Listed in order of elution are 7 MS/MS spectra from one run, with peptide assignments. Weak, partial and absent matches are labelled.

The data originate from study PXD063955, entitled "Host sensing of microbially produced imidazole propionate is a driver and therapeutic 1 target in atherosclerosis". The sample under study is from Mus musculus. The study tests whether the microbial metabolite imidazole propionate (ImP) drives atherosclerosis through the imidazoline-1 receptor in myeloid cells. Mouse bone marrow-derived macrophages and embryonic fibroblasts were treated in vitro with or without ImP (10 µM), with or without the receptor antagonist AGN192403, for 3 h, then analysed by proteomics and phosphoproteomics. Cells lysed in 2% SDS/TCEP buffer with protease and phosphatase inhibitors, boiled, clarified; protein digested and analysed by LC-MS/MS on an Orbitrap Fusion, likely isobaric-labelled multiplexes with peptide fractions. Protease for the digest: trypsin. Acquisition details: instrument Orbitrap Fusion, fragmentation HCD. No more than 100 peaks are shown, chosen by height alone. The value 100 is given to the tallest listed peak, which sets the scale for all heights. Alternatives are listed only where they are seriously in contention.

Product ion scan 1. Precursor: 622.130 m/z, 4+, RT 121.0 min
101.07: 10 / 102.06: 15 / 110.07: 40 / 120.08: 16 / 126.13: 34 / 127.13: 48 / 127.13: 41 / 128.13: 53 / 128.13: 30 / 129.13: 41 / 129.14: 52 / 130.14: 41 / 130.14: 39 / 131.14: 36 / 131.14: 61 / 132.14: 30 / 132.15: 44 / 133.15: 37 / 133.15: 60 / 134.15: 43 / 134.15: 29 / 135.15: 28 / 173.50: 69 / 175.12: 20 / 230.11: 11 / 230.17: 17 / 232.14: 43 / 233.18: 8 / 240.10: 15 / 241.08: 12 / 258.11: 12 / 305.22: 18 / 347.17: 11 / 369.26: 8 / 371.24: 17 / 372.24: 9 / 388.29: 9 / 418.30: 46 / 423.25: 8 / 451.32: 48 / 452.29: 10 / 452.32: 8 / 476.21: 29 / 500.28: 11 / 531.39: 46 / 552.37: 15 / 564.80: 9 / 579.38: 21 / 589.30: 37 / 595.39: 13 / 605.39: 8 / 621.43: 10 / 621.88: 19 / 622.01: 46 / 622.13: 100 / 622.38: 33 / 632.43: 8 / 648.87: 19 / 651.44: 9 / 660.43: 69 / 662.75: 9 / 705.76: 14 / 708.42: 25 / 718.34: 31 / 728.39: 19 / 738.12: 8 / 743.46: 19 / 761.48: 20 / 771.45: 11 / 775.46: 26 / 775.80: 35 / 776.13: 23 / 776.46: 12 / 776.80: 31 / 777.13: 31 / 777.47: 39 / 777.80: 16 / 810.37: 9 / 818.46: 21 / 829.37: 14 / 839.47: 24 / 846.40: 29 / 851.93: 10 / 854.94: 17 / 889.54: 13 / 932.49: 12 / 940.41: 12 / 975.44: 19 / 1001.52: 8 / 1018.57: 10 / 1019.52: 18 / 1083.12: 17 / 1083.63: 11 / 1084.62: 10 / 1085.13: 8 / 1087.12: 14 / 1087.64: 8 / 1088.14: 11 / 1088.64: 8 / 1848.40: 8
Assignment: [TMTpro]-K[TMTpro]LPLEVTTRPIEEPVR
Chance of being right: 0.90
Modified residues: a TMTpro tag on the N-terminus and a TMTpro tag on K1
Theoretical neutral mass: 2484.4925 Da
Intensity explained: 45%
Order taken from the database: P3-E5, V6-R9, P10-E12
Ion assignments: immonium E 102.06 | reporter ion 126.13 | reporter ion 127.13 | reporter ion 127.13 | reporter ion 128.13 | reporter ion 128.13 | reporter ion 129.13 | reporter ion 129.14 | reporter ion 130.14 | reporter ion 130.14 | reporter ion 131.14 | reporter ion 131.14 | reporter ion 132.14 | reporter ion 132.15 | reporter ion 133.15 | reporter ion 133.15 | reporter ion 134.15 | reporter ion 134.15 | reporter ion 135.15 | y_1 175.12 | tag ion 305.22 | b_1^2 369.26 | y_3 371.24 | y_4 500.28 | b_5^2 595.39 | parent^4 622.13 | parent^4 iso1 622.38 | y_11^2 648.87 | b_12^3 662.75 | b_13^3 705.76 | b_14^3 738.12 | y_14^2 818.46 | y_7 839.47
Probable second peptide in the scan: [TMTpro]-LLETQEQEIEDGR, 3+, precursor 621.99. Ions: y_2 232.14 | y_3 347.17 | y_4 476.21 | b_2 531.39 | y_5 589.30 | b_3 660.43 | y_6 718.34 | b_4 761.48 | y_7 846.40 | b_5 889.54 | y_8 975.44

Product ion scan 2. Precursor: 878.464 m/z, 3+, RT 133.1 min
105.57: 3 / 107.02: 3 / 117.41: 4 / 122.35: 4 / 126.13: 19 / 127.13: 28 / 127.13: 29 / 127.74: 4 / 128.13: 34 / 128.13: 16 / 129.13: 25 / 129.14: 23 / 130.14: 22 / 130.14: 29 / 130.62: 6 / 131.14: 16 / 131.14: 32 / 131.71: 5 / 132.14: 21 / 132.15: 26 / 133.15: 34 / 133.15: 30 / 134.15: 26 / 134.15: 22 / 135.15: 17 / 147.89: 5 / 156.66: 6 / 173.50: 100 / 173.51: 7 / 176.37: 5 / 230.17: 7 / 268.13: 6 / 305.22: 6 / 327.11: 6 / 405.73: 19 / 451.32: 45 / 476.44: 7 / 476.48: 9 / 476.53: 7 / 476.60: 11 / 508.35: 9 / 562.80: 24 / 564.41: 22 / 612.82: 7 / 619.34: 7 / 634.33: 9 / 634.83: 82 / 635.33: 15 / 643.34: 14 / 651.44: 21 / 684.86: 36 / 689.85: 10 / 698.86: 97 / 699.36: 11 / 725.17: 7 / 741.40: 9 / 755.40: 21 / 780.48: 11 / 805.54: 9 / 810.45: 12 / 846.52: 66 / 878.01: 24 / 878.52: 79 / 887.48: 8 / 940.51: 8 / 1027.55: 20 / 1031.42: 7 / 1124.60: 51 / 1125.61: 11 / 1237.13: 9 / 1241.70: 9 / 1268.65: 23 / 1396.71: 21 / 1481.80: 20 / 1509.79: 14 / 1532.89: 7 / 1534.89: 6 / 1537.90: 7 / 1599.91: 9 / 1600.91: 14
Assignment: [TMTpro]-RYADLTEDQLPSC[Carbamidomethyl]ESLK[TMTpro]
Chance of being right: 0.99
Modified residues: a TMTpro tag on the N-terminus, carbamidomethylation on C13 and a TMTpro tag on K17
Theoretical neutral mass: 2632.3664 Da
Intensity explained: 64%
Order taken from the database: R1-D4, L5-D8
Ion assignments: reporter ion 126.13 | reporter ion 127.13 | reporter ion 127.13 | reporter ion 128.13 | reporter ion 128.13 | reporter ion 129.13 | reporter ion 129.14 | reporter ion 130.14 | reporter ion 130.14 | reporter ion 131.14 | reporter ion 131.14 | reporter ion 132.14 | reporter ion 132.15 | reporter ion 133.15 | reporter ion 133.15 | reporter ion 134.15 | reporter ion 134.15 | reporter ion 135.15 | tag ion 305.22 | b_4^2 405.73 | y_1 451.32 | y_7^2 562.80 | y_2 564.41 | y_8^2 619.34 | b_8^2 634.83 | b_8^2 iso1 635.33 | y_3 651.44 | b_9-18^2 689.85 | b_9^2 698.86 | b_9^2 iso1 699.36 | b_10^2 755.40 | y_4 780.48 | b_4 810.45 | y_5 940.51 | y_6 1027.55 | y_7 1124.60 | b_8 1268.65 | b_9 1396.71 | a_10 1481.80 | b_10 1509.79

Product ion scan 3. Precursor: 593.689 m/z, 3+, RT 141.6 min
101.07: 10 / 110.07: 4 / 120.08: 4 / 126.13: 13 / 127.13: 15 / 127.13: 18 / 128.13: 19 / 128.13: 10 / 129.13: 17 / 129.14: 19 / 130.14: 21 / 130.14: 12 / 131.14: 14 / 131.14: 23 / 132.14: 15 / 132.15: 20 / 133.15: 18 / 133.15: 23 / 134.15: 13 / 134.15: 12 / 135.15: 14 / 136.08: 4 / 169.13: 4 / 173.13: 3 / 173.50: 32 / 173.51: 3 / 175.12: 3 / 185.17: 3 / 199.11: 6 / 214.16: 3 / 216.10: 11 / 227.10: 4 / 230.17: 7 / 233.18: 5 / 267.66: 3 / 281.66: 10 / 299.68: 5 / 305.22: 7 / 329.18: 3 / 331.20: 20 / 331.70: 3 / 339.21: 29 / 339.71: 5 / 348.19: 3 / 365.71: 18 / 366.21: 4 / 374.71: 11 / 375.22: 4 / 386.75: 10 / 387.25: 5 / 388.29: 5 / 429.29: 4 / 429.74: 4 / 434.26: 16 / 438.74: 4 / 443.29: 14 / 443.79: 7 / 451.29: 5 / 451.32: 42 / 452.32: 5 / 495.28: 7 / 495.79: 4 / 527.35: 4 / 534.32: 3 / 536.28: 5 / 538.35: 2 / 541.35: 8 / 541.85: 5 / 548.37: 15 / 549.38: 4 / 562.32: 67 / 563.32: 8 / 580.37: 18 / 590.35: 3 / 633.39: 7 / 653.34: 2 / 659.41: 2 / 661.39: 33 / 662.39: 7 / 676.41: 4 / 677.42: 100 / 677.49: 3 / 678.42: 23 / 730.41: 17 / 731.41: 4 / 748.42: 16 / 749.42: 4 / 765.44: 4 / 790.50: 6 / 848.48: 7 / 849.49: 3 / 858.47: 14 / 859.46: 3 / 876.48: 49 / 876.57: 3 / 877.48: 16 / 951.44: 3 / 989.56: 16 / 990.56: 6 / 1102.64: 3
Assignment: [TMTpro]-EQVSQLLPEK[TMTpro]
Chance of being right: 0.99
Modified residues: a TMTpro tag on the N-terminus and a TMTpro tag on K10
Theoretical neutral mass: 1778.0435 Da
Intensity explained: 78%
Order taken from the database: none
Ion assignments: immonium Q 101.07 | reporter ion 126.13 | reporter ion 127.13 | reporter ion 127.13 | reporter ion 128.13 | reporter ion 128.13 | reporter ion 129.13 | reporter ion 129.14 | reporter ion 130.14 | reporter ion 130.14 | reporter ion 131.14 | reporter ion 131.14 | reporter ion 132.14 | reporter ion 132.15 | reporter ion 133.15 | reporter ion 133.15 | reporter ion 134.15 | reporter ion 134.15 | reporter ion 135.15 | int(PE-28) 199.11 | int(SQ) 216.10 | int(PE) 227.10 | tag ion 305.22 | int(SQL) 329.18 | y_3^2 339.21 | y_3^2 iso1 339.71 | y_4-18^2 386.75 | y_4-18^2 iso1 387.25 | b_1 434.26 | y_5-18^2 443.29 | y_5-18^2 iso1 443.79 | y_1 451.32 | y_1 iso1 452.32 | a_2 534.32 | b_2 562.32 | b_2 iso1 563.32 | y_2 580.37 | a_3 633.39 | y_3-18 659.41 | b_3 661.39 | b_3 iso1 662.39 | y_3 677.42 | y_3 iso1 678.42 | b_4-18 730.41 | b_4-18 iso1 731.41 | b_4 748.42 | b_4 iso1 749.42 | y_4 790.50 | a_5 848.48 | a_5 iso1 849.49 | b_5-18 858.47 | b_5 876.48 | b_5 iso1 877.48 | b_6 989.56 | b_6 iso1 990.56 | b_7 1102.64

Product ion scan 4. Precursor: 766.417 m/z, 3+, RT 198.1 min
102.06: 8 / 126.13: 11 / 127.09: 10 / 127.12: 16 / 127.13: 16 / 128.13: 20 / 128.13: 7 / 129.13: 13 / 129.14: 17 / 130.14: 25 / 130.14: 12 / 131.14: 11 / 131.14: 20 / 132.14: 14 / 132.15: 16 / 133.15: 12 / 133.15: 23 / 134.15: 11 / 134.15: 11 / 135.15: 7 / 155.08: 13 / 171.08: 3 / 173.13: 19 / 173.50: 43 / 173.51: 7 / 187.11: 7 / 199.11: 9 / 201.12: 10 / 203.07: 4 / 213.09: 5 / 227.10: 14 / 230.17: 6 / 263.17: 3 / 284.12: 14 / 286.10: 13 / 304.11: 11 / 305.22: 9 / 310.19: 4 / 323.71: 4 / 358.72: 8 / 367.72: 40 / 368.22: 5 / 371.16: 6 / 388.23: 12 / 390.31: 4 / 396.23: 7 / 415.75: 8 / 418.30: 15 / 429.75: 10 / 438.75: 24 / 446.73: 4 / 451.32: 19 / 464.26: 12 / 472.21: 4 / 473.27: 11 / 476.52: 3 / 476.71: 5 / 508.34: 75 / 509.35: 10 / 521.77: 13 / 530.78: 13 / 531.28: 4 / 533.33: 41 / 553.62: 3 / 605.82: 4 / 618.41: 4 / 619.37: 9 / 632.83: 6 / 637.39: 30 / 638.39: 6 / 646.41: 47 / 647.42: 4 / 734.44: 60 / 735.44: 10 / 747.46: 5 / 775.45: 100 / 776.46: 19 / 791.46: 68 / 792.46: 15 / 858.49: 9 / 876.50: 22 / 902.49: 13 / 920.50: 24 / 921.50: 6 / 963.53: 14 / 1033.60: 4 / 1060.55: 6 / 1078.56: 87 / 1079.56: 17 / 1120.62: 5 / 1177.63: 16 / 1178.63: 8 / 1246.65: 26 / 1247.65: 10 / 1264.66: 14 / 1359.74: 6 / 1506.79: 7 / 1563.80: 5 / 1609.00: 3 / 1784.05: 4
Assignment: [TMTpro]-LDIETSDVSLEGPEGK[TMTpro]
Chance of being right: 0.99
Modified residues: a TMTpro tag on the N-terminus and a TMTpro tag on K16
Theoretical neutral mass: 2296.2295 Da
Intensity explained: 85%
Order taken from the database: none
Ion assignments: immonium E 102.06 | reporter ion 126.13 | int(GP-28) 127.09 | reporter ion 127.12 | reporter ion 127.13 | reporter ion 128.13 | reporter ion 128.13 | reporter ion 129.13 | reporter ion 129.14 | reporter ion 130.14 | reporter ion 130.14 | reporter ion 131.14 | reporter ion 131.14 | reporter ion 132.14 | reporter ion 132.15 | reporter ion 133.15 | reporter ion 133.15 | reporter ion 134.15 | reporter ion 134.15 | reporter ion 135.15 | int(GP) 155.08 | int(SL-28) 173.13 | int(VS) 187.11 | int(PE-28) 199.11 | int(SL) 201.12 | int(SD) 203.07 | int(PE) 227.10 | int(EGP) 284.12 | int(TSD-18) 286.10 | int(TSD) 304.11 | tag ion 305.22 | y_3-18^2 310.19 | y_4-18^2 358.72 | y_4^2 367.72 | y_4^2 iso1 368.22 | a_1 390.31 | y_5^2 396.23 | b_1 418.30 | y_1 451.32 | y_2 508.34 | y_2 iso1 509.35 | b_2 533.33 | a_3 618.41 | y_3-18 619.37 | y_3 637.39 | y_3 iso1 638.39 | b_3 646.41 | b_3 iso1 647.42 | y_4 734.44 | y_4 iso1 735.44 | a_4 747.46 | b_4 775.45 | b_4 iso1 776.46 | y_5 791.46 | y_5 iso1 792.46 | b_5-18 858.49 | b_5 876.50 | y_6-18 902.49 | y_6 920.50 | y_6 iso1 921.50 | b_6 963.53 | b_7-18 1060.55 | b_7 1078.56 | b_7 iso1 1079.56 | y_8 1120.62 | b_8 1177.63 | b_8 iso1 1178.63 | b_9-18 1246.65 | b_9-18 iso1 1247.65 | b_9 1264.66 | b_10-18 1359.74 | b_11 1506.79 | b_12 1563.80

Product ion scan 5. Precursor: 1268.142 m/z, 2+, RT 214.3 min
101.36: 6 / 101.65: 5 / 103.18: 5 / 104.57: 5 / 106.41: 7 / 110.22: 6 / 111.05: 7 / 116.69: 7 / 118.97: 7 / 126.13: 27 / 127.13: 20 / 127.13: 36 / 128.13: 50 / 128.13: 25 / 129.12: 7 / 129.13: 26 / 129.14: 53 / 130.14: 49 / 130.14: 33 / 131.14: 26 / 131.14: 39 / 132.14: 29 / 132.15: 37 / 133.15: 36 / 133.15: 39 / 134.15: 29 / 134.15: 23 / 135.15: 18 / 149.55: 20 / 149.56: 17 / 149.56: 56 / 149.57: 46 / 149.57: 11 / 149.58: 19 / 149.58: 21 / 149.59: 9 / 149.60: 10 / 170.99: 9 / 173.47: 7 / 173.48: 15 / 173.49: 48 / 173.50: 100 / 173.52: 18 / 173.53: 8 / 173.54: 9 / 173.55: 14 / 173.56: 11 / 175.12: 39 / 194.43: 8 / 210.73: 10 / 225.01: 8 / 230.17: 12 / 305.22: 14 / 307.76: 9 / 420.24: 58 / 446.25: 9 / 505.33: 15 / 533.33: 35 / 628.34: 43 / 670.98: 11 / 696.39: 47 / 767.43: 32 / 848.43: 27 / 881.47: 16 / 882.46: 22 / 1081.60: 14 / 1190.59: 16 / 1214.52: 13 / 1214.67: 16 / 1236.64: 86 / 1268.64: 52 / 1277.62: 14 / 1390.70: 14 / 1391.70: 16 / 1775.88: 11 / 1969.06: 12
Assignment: [TMTpro]-DLYANTVLSGGTTM[Oxidation]YPGIADR
Chance of being right: 0.45
Next best: [TMTpro]-DLYANTVLSGGTTM[Oxidation]YPGLADR - 0.45
The sequence fits with Ile and with Leu.
Ion assignments under the best match: reporter ion 126.13 | reporter ion 127.13 | reporter ion 127.13 | reporter ion 128.13 | reporter ion 128.13 | reporter ion 129.13 | reporter ion 129.14 | reporter ion 130.14 | reporter ion 130.14 | reporter ion 131.14 | reporter ion 131.14 | reporter ion 132.14 | reporter ion 132.15 | reporter ion 133.15 | reporter ion 133.15 | reporter ion 134.15 | reporter ion 134.15 | reporter ion 135.15 | y_1 175.12 | tag ion 305.22 | b_1 420.24 | a_2 505.33 | b_2 533.33 | y_6 628.34 | b_3 696.39 | b_4 767.43 | b_5 881.47 | b_7 1081.60 | y_12-64 1190.59 | y_13-64 1277.62 | y_14-64 1390.70 | y_14-64 iso1 1391.70

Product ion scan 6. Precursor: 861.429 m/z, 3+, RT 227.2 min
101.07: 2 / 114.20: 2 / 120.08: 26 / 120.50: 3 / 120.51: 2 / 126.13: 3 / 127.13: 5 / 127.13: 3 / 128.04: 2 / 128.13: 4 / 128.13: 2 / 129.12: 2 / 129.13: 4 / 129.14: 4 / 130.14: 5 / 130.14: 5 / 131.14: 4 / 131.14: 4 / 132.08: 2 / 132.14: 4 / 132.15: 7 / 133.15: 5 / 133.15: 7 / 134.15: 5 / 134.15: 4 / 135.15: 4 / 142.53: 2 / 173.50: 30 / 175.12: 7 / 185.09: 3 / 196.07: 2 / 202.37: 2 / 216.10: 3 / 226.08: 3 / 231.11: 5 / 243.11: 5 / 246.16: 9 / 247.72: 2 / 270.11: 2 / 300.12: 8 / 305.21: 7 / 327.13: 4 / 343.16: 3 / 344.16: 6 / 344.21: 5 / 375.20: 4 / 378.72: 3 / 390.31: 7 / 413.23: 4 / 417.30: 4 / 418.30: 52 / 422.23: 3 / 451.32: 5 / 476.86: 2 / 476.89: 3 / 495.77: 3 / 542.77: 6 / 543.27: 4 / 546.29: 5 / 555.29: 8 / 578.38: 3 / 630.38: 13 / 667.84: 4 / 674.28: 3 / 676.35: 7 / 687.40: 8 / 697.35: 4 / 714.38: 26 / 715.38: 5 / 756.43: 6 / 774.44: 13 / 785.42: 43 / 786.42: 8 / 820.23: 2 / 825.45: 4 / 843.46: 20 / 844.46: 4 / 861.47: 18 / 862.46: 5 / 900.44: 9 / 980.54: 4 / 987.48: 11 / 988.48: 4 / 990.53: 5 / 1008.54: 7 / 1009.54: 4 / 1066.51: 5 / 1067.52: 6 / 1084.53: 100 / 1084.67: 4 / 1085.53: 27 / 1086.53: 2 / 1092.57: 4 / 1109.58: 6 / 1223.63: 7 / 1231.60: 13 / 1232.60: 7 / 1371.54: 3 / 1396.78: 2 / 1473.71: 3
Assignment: [TMTpro]-LPDGSSFTNQFPSDAPLEEAR
Chance of being right: 0.99
Modified residues: a TMTpro tag on the N-terminus
Theoretical neutral mass: 2581.2621 Da
Intensity explained: 78%
Order taken from the database: P2-D3, S6-F7, P16-E18
Ion assignments: immonium Q 101.07 | immonium F 120.08 | reporter ion 126.13 | reporter ion 127.13 | reporter ion 127.13 | reporter ion 128.13 | reporter ion 128.13 | reporter ion 129.13 | reporter ion 129.14 | reporter ion 130.14 | reporter ion 130.14 | reporter ion 131.14 | reporter ion 131.14 | reporter ion 132.14 | reporter ion 132.15 | reporter ion 133.15 | reporter ion 133.15 | reporter ion 134.15 | reporter ion 134.15 | reporter ion 135.15 | y_1 175.12 | int(PS) 185.09 | int(TN) 216.10 | int(NQ) 243.11 | y_2 246.16 | int(PDG) 270.11 | int(PSD) 300.12 | tag ion 305.21 | int(TNQ) 344.16 | y_3 375.20 | a_1 390.31 | b_1 418.30 | y_10^2 542.77 | y_10^2 iso1 543.27 | b_3 630.38 | b_4 687.40 | y_6-17 697.35 | y_6 714.38 | y_6 iso1 715.38 | b_5-18 756.43 | b_5 774.44 | y_7 785.42 | y_7 iso1 786.42 | b_6-18 843.46 | b_6-18 iso1 844.46 | y_8 900.44 | a_7 980.54 | y_9 987.48 | y_9 iso1 988.48 | b_7-18 990.53 | b_7 1008.54 | b_7 iso1 1009.54 | y_10-18 1066.51 | y_10-18 iso1 1067.52 | y_10 1084.53 | y_10 iso1 1085.53 | y_10 iso2 1086.53 | b_8 1109.58 | b_9 1223.63 | y_11 1231.60 | y_11 iso1 1232.60 | y_13 1473.71

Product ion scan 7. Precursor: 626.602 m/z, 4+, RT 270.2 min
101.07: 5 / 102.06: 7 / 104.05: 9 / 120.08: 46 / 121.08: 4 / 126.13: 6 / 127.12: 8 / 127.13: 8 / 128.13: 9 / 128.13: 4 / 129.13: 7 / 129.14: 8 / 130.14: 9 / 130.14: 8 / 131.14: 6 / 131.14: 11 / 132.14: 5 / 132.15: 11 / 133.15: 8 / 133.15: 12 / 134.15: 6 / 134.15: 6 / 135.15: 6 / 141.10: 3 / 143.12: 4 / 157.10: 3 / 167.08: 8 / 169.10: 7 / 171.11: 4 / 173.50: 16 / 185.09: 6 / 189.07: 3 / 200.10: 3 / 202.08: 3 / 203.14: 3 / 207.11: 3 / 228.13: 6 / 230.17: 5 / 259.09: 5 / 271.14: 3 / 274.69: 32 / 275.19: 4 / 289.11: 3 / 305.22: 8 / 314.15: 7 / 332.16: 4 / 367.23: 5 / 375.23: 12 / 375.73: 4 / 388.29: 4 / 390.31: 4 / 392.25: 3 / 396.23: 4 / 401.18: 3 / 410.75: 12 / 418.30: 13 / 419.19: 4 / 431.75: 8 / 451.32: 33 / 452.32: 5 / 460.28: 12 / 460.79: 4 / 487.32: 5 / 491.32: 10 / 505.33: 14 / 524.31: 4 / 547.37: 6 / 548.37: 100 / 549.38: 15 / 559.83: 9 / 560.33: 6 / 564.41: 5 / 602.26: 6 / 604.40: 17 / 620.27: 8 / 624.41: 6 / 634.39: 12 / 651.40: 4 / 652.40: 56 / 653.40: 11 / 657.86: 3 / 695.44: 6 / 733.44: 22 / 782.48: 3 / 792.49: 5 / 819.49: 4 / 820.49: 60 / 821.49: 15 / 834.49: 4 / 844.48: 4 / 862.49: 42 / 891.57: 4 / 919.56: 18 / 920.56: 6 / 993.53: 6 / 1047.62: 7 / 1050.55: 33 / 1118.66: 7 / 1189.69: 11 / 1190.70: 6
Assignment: [TMTpro]-ISFPAVQAAPSFSNSFPK[TMTpro]
Chance of being right: 0.99
Modified residues: a TMTpro tag on the N-terminus and a TMTpro tag on K18
Theoretical neutral mass: 2502.3768 Da
Intensity explained: 71%
Order taken from the database: P4-A5, P10-N14
Ion assignments: immonium Q 101.07 | immonium F 120.08 | immonium F iso1 121.08 | reporter ion 126.13 | reporter ion 127.12 | reporter ion 127.13 | reporter ion 128.13 | reporter ion 128.13 | reporter ion 129.13 | reporter ion 129.14 | reporter ion 130.14 | reporter ion 130.14 | reporter ion 131.14 | reporter ion 131.14 | reporter ion 132.14 | reporter ion 132.15 | reporter ion 133.15 | reporter ion 133.15 | reporter ion 134.15 | reporter ion 134.15 | reporter ion 135.15 | int(PA-28) 141.10 | int(AV-28) 143.12 | int(PS-28) 157.10 | int(PS-18) 167.08 | int(PA) 169.10 | int(AV) 171.11 | int(PS) 185.09 | int(QA) 200.10 | int(SN) 202.08 | int(VQ) 228.13 | int(QAA) 271.14 | y_2^2 274.69 | y_2^2 iso1 275.19 | int(SNS) 289.11 | tag ion 305.22 | int(SFP-18) 314.15 | int(SFP) 332.16 | a_1 390.31 | int(PAVQ) 396.23 | b_1 418.30 | int(PSFS) 419.19 | y_1 451.32 | y_1 iso1 452.32 | b_2-18 487.32 | b_2 505.33 | y_2 548.37 | y_2 iso1 549.38 | int(PSFSNS) 620.27 | a_3 624.41 | b_3-18 634.39 | b_3 652.40 | b_3 iso1 653.40 | y_9^2 657.86 | y_3 695.44 | y_4 782.48 | a_5 792.49 | b_5 820.49 | b_5 iso1 821.49 | a_6 891.57 | b_6 919.56 | b_6 iso1 920.56 | b_7 1047.62 | b_8 1118.66 | b_9 1189.69 | b_9 iso1 1190.70